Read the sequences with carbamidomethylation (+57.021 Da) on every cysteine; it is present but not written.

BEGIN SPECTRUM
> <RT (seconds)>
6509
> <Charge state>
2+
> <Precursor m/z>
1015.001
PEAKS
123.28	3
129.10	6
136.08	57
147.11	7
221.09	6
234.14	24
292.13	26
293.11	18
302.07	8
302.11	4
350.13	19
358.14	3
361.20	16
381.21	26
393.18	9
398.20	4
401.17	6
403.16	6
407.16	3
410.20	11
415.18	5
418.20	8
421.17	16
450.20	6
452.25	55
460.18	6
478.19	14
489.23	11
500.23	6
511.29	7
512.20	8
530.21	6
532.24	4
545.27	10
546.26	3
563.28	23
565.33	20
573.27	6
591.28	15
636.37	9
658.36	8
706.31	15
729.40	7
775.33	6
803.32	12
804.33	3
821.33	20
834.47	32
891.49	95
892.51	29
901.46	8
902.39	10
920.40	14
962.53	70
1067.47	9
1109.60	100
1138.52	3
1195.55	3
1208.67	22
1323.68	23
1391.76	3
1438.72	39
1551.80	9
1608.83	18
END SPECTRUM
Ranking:
#1 AGYEGLDDVFAGPTAIAFSK	0.99
Mods: none
Elemental formula: C93H137N21O30
Species: Liquorilactobacillus hordei
Measured neutral mass: 2027.987 Da
Peak assignments:
* 147.11 = y1 +K
* 234.14 = y2 +S
* 381.21 = y3 +F
* 452.25 = y4 +A
* 565.33 = y5 +I
* 636.37 = y6 +A
* 834.47 = y8 +PT
* 891.49 = y9 +G
* 962.53 = y10 +A
* 1109.60 = y11 +F
* 1208.67 = y12 +V
* 1323.68 = y13 +D
* 1438.72 = y14 +D
* 1551.80 = y15 +L
* 1608.83 = y16 +G
* 292.13 = b3 +AGY
* 421.17 = b4 +E
* 478.19 = b5 +G
* 591.28 = b6 +L
* 706.31 = b7 +D
* 821.33 = b8 +D
* 920.40 = b9 +V
* 1067.47 = b10 +F
* 129.10 = y1-H2O
* 403.16 = b4-H2O
* 460.18 = b5-H2O
* 573.27 = b6-H2O
* 803.32 = b8-H2O
* 902.39 = b9-H2O
* 393.18 = a4
* 450.20 = a5
* 563.28 = a6
* 221.09 = int(GY)
* 293.11 = int(YE)
* 350.13 = int(GYE)
* 401.17 = int(GLDD)
* 407.16 = int(GYEG)
* 136.08 = imm. Y

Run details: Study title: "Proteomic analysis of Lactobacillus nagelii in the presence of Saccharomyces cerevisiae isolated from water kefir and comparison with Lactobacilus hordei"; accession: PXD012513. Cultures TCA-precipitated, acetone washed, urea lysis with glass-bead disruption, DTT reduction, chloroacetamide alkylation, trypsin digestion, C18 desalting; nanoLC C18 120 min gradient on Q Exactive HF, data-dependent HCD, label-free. Digestion of the proteins employed trypsin. These are HCD spectra acquired on Q Exactive HF.